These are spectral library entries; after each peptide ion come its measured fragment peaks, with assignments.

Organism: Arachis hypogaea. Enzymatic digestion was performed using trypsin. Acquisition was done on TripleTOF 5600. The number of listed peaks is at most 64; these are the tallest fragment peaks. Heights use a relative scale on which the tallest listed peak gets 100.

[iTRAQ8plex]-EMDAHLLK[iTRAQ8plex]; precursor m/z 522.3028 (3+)
110.07	90	Imm-H
129.10	3	?
136.07	4	?
141.09	3	?
143.10	9	?
145.10	5	?
145.11	5	?
147.11	6	?
149.12	2	?
159.10	3	?
161.11	5	?
163.11	3	?
165.12	2	?
175.12	3	?
181.11	5	internal AH-CO
192.08	4	?
199.18	2	?
201.18	29	?
203.18	8	?
205.19	5	?
209.10	13	internal AH
215.12	3	?
219.19	20	?
221.20	6	?
223.16	4	internal HL-CO
223.20	3	?
229.12	2	?
233.14	3	?
251.15	4	internal HL
305.21	3	?
305.21	8	intact tag
322.19	5	internal AHL
346.22	5	?
406.26	2	a1
434.25	34	b1
451.32	45	y1
461.30	2	?
564.40	50	y2
565.30	7	b2
565.32	3	?
582.34	2	?
677.48	20	y3
678.51	2	?
680.32	100	b3
682.31	4	?
723.35	5	?
723.37	8	?
751.36	85	b4
751.39	15	?
814.55	4	y4
842.41	3	?
860.43	12	a5
885.58	4	y5
888.41	4	?
888.42	28	b5
888.44	5	?
973.51	3	a6
1001.49	9	b6
1114.60	2	b7
1260.69	3	?
1260.70	3	?
1403.80	3	?
1546.90	2	?
1564.89	43	p
Match probability: 0.99

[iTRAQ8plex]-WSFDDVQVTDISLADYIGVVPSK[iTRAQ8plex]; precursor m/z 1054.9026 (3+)
136.08	10	Imm-Y
138.06	11	?
139.09	5	?
141.10	7	?
145.10	6	?
147.11	5	?
183.12	7	?
201.12	13	internal VT
201.18	14	?
204.09	9	?
205.19	6	?
219.19	20	?
284.13	6	?
298.15	12	?
300.15	5	?
305.22	10	?
316.15	6	internal VTD
323.23	5	?
381.18	5	?
387.19	7	internal SLAD
399.20	6	?
409.18	5	?
420.25	5	?
451.31	28	y1
451.33	11	?
478.23	6	?
491.27	7	?
491.29	22	b1
491.31	12	?
498.26	5	?
538.35	9	y2
560.30	5	b2-H2O
578.33	6	b2
634.40	7	?
635.41	100	y3
641.34	9	?
691.85	6	?
716.38	5	?
725.38	7	b3
734.47	18	y4
840.40	7	?
840.43	14	b4
890.55	18	y6
890.58	15	?
955.42	15	?
955.46	50	b5
1003.66	5	y7
1068.56	8	?
1071.53	5	?
1182.56	24	?
1182.57	13	b7
1182.60	23	?
1182.64	8	?
1199.56	7	?
1281.63	6	?
1281.65	8	b8
1281.68	8	?
1281.72	8	y9
1455.72	6	?
1456.68	6	?
1496.74	9	?
1497.67	6	?
1497.70	8	b10
1697.86	9	b12
Match probability: 0.99

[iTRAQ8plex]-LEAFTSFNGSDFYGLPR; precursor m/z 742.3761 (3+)
136.08	50	Imm-Y
143.10	19	?
145.10	19	?
171.08	19	?
175.12	26	y1
189.09	19	?
201.18	47	?
203.19	22	?
207.11	19	?
219.20	64	?
221.20	20	?
255.09	21	?
255.15	27	y2-NH3
263.11	24	?
272.18	59	y2
305.21	45	intact tag
407.16	20	internal GSDF
418.29	72	b1
420.24	37	?
442.27	56	y4
442.29	30	?
451.32	91	?
451.33	31	?
547.32	27	?
547.34	85	b2
547.36	34	?
580.37	36	?
605.33	35	?
605.35	55	y5
618.37	100	b3
618.39	50	?
618.41	20	?
621.29	19	?
621.31	44	?
651.41	26	?
737.45	26	a4
752.38	22	?
752.41	66	y6
765.43	79	b4
765.47	21	?
768.38	20	?
848.49	22	b5-H2O
866.52	21	?
867.44	19	y7
867.47	22	?
883.42	32	?
917.51	21	?
935.51	31	b6-H2O
935.54	23	?
953.52	26	b6
954.48	20	y8
982.50	28	?
997.45	32	?
997.48	21	?
998.46	38	?
1011.47	37	?
1011.49	47	y9
1011.52	26	?
1108.52	28	y10-NH3
1110.55	24	?
1126.51	93	?
1126.54	56	?
1239.57	26	?
1239.60	19	?
Match probability: 0.99

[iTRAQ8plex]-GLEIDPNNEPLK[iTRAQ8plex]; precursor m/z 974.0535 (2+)
139.09	2	?
141.10	3	?
143.10	4	?
145.10	2	?
145.11	3	?
147.11	3	?
149.11	2	?
201.17	3	?
201.18	10	?
203.18	4	?
205.19	4	?
219.20	9	?
221.19	2	?
223.20	3	?
305.21	6	intact tag
362.23	4	b1
434.25	11	?
434.26	5	?
451.32	7	y1
475.32	2	b2
569.32	4	?
597.31	8	?
597.33	6	?
604.34	3	?
604.36	7	b3
659.23	2	?
661.44	7	?
661.47	2	?
677.24	4	?
683.42	2	?
710.39	3	?
710.41	7	?
711.39	4	?
717.42	4	?
717.46	2	b4
790.49	2	y4
832.45	9	?
832.47	19	b5
832.50	9	?
902.52	2	?
922.46	4	?
922.49	7	?
922.52	5	?
935.80	4	?
935.83	2	?
941.97	2	?
965.04	2	p-H2O++
1115.61	6	?
1115.64	7	y7
1115.69	3	?
1116.66	5	?
1230.65	2	y8
1251.12	2	?
1286.64	3	b9
1286.69	2	?
1343.76	2	y9
1541.83	2	?
1883.95	10	?
1911.03	2	?
1928.97	3	?
1930.10	3	?
1947.10	100	p
1969.04	2	?
2806.44	8	?
Match probability: 0.99